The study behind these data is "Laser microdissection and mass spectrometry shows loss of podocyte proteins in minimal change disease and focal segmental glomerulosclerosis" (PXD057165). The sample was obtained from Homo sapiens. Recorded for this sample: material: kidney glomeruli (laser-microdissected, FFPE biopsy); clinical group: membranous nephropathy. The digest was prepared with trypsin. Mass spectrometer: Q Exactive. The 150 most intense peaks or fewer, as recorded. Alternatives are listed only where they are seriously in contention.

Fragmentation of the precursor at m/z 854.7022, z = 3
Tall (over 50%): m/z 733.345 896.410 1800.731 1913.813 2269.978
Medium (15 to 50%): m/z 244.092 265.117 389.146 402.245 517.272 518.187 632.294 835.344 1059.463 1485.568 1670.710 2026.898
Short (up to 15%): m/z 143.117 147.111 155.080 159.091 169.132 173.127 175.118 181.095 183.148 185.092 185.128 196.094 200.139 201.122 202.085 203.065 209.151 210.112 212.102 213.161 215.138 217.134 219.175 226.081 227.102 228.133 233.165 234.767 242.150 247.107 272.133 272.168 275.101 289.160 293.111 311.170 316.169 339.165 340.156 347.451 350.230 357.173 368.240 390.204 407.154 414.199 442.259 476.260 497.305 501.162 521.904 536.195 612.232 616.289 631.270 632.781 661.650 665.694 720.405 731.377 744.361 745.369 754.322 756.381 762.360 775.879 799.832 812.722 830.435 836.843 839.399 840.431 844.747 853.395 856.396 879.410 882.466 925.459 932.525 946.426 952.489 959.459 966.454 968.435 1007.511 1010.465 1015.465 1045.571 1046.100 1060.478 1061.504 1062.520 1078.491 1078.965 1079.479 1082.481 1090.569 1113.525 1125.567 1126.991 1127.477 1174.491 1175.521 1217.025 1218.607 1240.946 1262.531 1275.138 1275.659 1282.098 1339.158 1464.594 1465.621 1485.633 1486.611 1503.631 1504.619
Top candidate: EYNELLMAISDSDYYTDDINR and a sodium ion in place of a proton (+21.982 Da), position not fixed by the fragments
Certainty: probable, 90%
Other contenders: nothing close
Protein's organism: Homo sapiens
Measured neutral mass: 2561.085 Da
Peak annotations:
| m/z | ion |
|---|---|
| 173.127 | int IS-CO |
| 175.118 | y1 |
| 185.128 | int AI |
| 200.139 | int IN-CO |
| 201.122 | int IS |
| 203.065 | int SD |
| 226.081 | int NE-H2O |
| 228.133 | int IN |
| 244.092 | int NE |
| 265.117 | a2 |
| 272.133 | y2-NH3 |
| 275.101 | b2-H2O |
| 289.160 | y2 |
| 293.111 | b2 |
| 316.169 | int LMA |
| 339.165 | int NEL-H2O |
| 357.173 | int NEL |
| 389.146 | b3-H2O |
| 402.245 | y3 |
| 407.154 | b3 |
| 517.272 | y4 |
| 518.187 | b4-H2O |
| 536.195 | b4 |
| 631.270 | y10++ |
| 632.294 | y5 |
| 733.345 | y6 |
| 744.361 | b6-H2O |
| 762.360 | b6 |
| 799.832 | y13++ |
| 835.344 | y14++ |
| 896.410 | y7 |
| 946.426 | b8-H2O |
| 1059.463 | y8 |
| 1126.991 | y19-NH3++ |
| 1174.491 | y9 |
| 1217.025 | y20++ |
| 1485.568 | y12 |
| 1485.633 | b13-H2O |
| 1486.611 | b13-NH3 |
| 1503.631 | b13 |
| 1800.731 | y15 |
| 1913.813 | y16 |
| 2026.898 | y17 |
| 2269.978 | y19 |